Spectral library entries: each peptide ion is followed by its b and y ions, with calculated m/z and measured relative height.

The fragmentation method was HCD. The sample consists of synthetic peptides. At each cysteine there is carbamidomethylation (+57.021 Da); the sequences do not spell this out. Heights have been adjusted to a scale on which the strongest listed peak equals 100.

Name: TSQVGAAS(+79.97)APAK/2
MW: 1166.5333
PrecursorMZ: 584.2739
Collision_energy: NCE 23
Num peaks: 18
147.113 3 y1
189.087 6 b2
315.203 11 y3
317.146 32 b3
386.240 5 y4
416.214 49 b4
473.235 6 b5
490.234 37 y10²⁺
533.750 8 y11²⁺
544.273 11 b6
553.238 13 y5
615.310 6 b7
624.275 13 y6
695.312 14 y7
752.334 100 y8
851.402 42 y9
979.461 4 y10
1021.435 2 b11

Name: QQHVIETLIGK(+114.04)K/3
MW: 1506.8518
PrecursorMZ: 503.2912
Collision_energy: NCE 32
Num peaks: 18
147.113 40 y1
257.124 5 b2
280.182 10 y4²⁺
368.193 6 b6²⁺
389.251 42 y2
394.183 11 b3
418.717 9 b7²⁺
446.272 86 y3
493.252 18 b4
559.356 100 y4
606.336 10 b5
626.375 9 y10²⁺
672.440 15 y5
735.378 13 b6
773.488 12 y6
836.426 22 b7
902.531 7 y7
949.510 9 b8

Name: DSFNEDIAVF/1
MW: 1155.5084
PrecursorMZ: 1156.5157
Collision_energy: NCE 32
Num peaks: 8
203.066 15 b2
265.155 12 y2
350.135 23 b3
464.178 35 b4
593.220 100 b5
708.247 63 b6
821.331 24 b7
892.368 26 b8

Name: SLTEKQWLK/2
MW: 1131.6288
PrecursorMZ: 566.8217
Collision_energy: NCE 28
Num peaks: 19
147.113 32 y1
201.123 35 b2
260.197 12 y2
302.171 9 b3
351.719 2 y5²⁺
416.240 2 y6²⁺
431.214 3 b4
437.227 3 b7²⁺
446.276 13 y3
466.764 82 y7²⁺
523.306 19 y8²⁺
559.309 4 b5
574.335 13 y4
687.367 12 b6
702.430 27 y5
831.472 31 y6
873.446 19 b7
932.520 100 y7
986.531 16 b8

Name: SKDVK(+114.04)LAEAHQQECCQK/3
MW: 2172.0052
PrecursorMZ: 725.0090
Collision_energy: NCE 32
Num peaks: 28
147.113 21 y1
216.134 64 b2
331.161 43 b3
430.230 17 b4
435.202 12 y3
559.229 30 y8²⁺
594.748 42 y9²⁺
595.233 46 y4
597.317 14 b10²⁺
661.347 18 b11²⁺
672.367 23 b5
694.788 27 y11²⁺
724.275 34 y5
751.330 59 y12²⁺
785.452 18 b6
789.897 21 b13²⁺
852.334 42 y6
856.489 13 b7
872.399 81 y13²⁺
921.933 42 y14²⁺
979.446 100 y15²⁺
985.531 28 b8
1056.568 18 b9
1117.451 31 y8
1188.488 21 y9
1193.627 19 b10
1317.531 14 y10
1388.568 13 y11

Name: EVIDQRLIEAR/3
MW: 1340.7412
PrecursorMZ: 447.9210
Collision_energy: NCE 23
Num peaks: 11
229.118 7 b2
246.156 5 y2
375.199 9 y3
379.238 6 y6²⁺
443.267 35 y7²⁺
488.283 5 y4
500.780 100 y8²⁺
548.803 2 b9²⁺
557.322 67 y9²⁺
601.367 2 y5
606.857 2 y10²⁺